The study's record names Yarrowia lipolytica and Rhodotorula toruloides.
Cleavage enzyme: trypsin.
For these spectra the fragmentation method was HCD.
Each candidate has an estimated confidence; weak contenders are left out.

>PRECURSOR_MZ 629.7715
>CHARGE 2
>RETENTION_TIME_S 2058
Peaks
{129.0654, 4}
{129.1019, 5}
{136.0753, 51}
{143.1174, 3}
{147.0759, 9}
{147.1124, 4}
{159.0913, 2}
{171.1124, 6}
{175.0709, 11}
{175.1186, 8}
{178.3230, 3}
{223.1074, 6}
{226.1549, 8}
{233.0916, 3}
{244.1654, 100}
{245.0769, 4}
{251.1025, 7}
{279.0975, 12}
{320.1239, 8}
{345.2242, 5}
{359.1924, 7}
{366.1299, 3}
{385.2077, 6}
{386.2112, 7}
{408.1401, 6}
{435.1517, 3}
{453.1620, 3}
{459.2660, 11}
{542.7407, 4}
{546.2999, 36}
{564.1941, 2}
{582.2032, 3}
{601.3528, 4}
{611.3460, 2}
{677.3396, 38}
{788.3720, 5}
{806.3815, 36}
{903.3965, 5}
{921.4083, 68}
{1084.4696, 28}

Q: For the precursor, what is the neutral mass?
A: 1257.528 Da, the result of (m/z minus 1.00728) times 2.

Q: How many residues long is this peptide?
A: A total of 11 residues.

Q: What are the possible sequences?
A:
* SSYDEMSNGIR 0.99

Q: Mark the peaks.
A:
y1 175.1186
y3 345.2242
y4 459.2660
y5 546.2999
y6 677.3396
y7 806.3815
y8 921.4083
y9 1084.4696
y9^2 542.7407
b2 175.0709
b4 453.1620
b5 582.2032
y7-H2O 788.3720
y8-H2O 903.3965
b3-H2O 320.1239
b4-H2O 435.1517
b5-H2O 564.1941
a2 147.0759
int GI-CO 143.1174
int GI 171.1124
int SY-CO 223.1074
int SY-H2O 233.0916
int DE 245.0769
int SY 251.1025
int YD 279.0975
int SYD 366.1299
int YDE 408.1401
imm. Y 136.0753